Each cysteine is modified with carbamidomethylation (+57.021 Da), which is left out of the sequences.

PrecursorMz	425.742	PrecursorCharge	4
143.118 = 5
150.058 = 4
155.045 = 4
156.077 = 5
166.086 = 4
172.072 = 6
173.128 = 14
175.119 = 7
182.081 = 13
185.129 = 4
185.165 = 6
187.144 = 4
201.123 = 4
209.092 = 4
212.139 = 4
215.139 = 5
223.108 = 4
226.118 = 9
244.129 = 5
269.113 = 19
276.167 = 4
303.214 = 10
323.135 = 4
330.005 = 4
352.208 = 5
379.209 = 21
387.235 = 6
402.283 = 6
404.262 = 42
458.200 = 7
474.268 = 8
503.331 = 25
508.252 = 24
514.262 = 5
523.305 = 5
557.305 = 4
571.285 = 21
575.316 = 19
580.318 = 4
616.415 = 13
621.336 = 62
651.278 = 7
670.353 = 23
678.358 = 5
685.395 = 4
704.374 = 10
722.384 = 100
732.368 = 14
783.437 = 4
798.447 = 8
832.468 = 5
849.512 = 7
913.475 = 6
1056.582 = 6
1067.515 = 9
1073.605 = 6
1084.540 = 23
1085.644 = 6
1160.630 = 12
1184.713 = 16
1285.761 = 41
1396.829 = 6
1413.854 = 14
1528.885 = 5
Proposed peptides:
#1 GNDKVIREGDIVKRT [0.99]
PTMs: none
Calculated mass: 1698.9377 Da
Share of listed intensity explained: 29%
Bond coverage: 9 of 14
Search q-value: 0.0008
From protein: ATP synthase subunit alpha, mitochondrial (atp-1, Q9XXK1)
Protein's organism: Caenorhabditis elegans
Termini: one end was not made by the enzyme
Explained peaks:
404.262	y3
1285.761	y11
503.331	y4
1084.540	b10
1413.854	y12
616.415	y5
1067.515	b10-17
458.200	internal-REGD
172.072	b2
387.235	y3-17
1056.582	y9-17
1396.829	y12-17
1073.605	y9
514.262	b5
1528.885	y13
276.167	y2
155.045	b2-17

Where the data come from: Sample source (organism): Caenorhabditis elegans. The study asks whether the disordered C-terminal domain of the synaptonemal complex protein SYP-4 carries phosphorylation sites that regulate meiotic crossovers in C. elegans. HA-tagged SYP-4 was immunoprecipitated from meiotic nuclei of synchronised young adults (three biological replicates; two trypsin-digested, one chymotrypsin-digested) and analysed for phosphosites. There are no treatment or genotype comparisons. The sample: strain: syp-4::ha(ie29); gfp::cosa-1(meIs8); genotype: HA-tagged SYP-4, GFP-tagged COSA-1; material: meiotic nuclei from germline; time: young adult (48 hours after L1); medium: peptone-enriched nematode growth medium with E. coli OP50; treatment: bait: anti-HA antibody (SYP-4::HA); extract: anti-HA immunoprecipitation, in-gel digestion. Proteolysis was carried out with chymotrypsin.